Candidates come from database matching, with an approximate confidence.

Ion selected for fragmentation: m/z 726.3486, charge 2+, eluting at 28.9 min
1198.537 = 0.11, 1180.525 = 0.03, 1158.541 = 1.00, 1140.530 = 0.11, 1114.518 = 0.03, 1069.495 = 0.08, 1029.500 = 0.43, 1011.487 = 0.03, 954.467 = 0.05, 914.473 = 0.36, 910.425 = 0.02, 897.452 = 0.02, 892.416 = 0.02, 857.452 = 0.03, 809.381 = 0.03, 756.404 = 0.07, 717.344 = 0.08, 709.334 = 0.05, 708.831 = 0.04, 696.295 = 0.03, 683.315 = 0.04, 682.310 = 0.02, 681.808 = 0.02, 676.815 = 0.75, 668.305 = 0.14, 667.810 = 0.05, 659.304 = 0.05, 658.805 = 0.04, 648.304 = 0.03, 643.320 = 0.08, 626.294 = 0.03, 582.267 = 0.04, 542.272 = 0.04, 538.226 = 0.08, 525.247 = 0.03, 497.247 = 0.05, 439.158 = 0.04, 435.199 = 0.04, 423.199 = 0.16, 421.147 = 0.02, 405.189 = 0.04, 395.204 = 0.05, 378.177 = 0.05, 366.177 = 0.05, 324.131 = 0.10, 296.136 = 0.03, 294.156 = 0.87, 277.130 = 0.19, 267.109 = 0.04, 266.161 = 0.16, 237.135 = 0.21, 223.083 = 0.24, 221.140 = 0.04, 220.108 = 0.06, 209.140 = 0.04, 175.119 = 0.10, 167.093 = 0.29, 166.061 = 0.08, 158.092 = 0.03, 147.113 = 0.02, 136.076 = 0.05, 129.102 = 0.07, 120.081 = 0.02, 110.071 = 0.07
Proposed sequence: (carb)-IHEDGTITFGYR
Est. probability: 80%
Also possible: something else (20%)
Neutral mass: 1450.683 Da
Peak labels:
110.071,imm(H)
120.081,imm(F)
129.102,a1+
136.076,imm(Y)
158.092,y1-NH3+
175.119,y1+
266.161,a2+
267.109,internal-HE
294.156,b2+
378.177,y3-NH3+
395.204,y3+
405.189,b7++
423.199,b3+
439.158,internal-HEDG
525.247,y4-NH3+
538.226,b4+
542.272,y4+
626.294,y5-NH3+
643.320,y5+
648.304,y11++
668.305,a6+
696.295,b6+
717.344,precursor-H2O++
756.404,y6+
809.381,b7+
857.452,y7+
892.416,b8-H2O+
897.452,y8-NH3+
910.425,b8+
914.473,y8+
1011.487,y9-H2O+
1029.500,y9+
1114.518,b10+
1140.530,y10-H2O+
1158.541,y10+

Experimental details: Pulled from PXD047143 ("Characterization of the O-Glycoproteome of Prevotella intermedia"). Organism(s): Prevotella intermedia ATCC 25611 = DSM 20706. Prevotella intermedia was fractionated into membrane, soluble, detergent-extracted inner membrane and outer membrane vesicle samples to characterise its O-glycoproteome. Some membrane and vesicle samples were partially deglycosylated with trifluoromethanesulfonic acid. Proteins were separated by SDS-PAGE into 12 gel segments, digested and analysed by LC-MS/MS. Conditions of this sample: strain: ATCC 25611. The digesting enzyme was trypsin. The mass spectrometer used for acquisition was Orbitrap Fusion Lumos.